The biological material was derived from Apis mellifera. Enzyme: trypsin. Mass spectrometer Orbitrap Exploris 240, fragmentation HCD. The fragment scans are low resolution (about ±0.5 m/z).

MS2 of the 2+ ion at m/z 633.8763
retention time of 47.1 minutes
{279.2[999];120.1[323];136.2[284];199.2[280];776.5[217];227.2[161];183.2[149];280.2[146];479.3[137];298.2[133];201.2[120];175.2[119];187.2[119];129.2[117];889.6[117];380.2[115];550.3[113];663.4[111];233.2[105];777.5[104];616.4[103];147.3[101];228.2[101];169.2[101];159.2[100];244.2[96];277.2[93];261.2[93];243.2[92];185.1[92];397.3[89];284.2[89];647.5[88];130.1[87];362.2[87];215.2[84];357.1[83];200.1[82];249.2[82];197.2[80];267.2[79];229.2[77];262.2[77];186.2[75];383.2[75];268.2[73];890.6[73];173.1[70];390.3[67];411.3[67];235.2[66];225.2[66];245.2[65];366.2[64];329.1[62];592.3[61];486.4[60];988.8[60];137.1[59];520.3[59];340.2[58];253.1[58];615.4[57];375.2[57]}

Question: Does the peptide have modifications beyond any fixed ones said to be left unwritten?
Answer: The answer is no.

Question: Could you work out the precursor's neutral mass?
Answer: The m/z less the proton mass (1.00728), all multiplied by 2, is 1265.738 Da.

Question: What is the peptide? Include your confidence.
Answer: LIALVHEIVPY
Estimated probability: 99%
Lower-ranked matches: none

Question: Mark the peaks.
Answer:
mz,ion
136.2,Imm-Y
199.2,a2
227.2,b2
261.2,y2-H2O
279.2,y2
298.2,b3
411.3,b4
647.5,b6
776.5,b7
777.5,b7 M+1
889.6,b8
890.6,b8 M+1
988.8,b9

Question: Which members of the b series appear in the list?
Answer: b2, b3, b4, b6, b7, b8 and b9.